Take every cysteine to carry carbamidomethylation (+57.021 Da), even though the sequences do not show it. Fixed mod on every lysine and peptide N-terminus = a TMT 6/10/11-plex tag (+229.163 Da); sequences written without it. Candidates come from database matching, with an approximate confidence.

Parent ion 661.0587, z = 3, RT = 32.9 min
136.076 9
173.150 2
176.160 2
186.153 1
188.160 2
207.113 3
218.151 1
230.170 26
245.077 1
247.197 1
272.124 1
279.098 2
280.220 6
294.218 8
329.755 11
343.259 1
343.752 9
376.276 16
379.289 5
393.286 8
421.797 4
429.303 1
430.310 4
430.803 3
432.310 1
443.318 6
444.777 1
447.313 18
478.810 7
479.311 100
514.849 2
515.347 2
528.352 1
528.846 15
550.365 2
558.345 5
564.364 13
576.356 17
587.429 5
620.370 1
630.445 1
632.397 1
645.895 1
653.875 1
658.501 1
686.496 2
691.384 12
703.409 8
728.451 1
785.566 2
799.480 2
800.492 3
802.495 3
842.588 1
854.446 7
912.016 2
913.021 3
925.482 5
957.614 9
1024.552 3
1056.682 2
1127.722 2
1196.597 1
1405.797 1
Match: KVVGDVAYDEAK (confident)
Modifications: only the fixed ones
Formula: C81[13C]12H152N17[15N]3O26
Monoisotopic mass: 1980.1500 Da
Error: +2.1 ppm
Bonds covered: 11 of 11
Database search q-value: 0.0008
Organism: Mus musculus
Measured neutral mass: 1980.154 Da
Stretches of unproven order: none
Assigned peaks:
y1 +K: 376.276
y2 +A: 447.313
y3 +E: 576.356
y4 +D: 691.384
y5 +Y: 854.446
y6 +A: 925.482
y7 +V: 1024.552
y9 +GD: 1196.597
b1 +K: 587.429
b1++: 294.218
b2 +V: 686.496
b2++: 343.752
b3 +V: 785.566
b3++: 393.286
b4 +G: 842.588
b4++: 421.797
b5 +D: 957.614
b5++: 479.311
b6 +V: 1056.682
b6++: 528.846
b7 +A: 1127.722
b7++: 564.364
b8++ +Y: 645.895
b9++ +D: 703.409
y2-H2O: 429.303
y3-H2O: 558.345
a2: 658.501
int(DE): 245.077
int(VGD): 272.124
int(YD): 279.098
immonium Y: 136.076
intact tag: 230.170

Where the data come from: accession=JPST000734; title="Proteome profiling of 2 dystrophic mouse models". Sample from Mus musculus. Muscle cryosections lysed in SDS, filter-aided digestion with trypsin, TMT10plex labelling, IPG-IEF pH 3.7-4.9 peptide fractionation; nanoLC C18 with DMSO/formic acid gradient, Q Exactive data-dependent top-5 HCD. Sample conditions: strain: C57BL/6 background; material: tibialis anterior muscle; health: mixed: healthy and Duchenne muscular dystrophy models; time: 80 weeks of age; multiplexed genotypes: wild type, mdx, mdx52 (3 mice each); fraction: IEF fraction 59. enzyme=trypsin. Instrument: Q Exactive, HCD.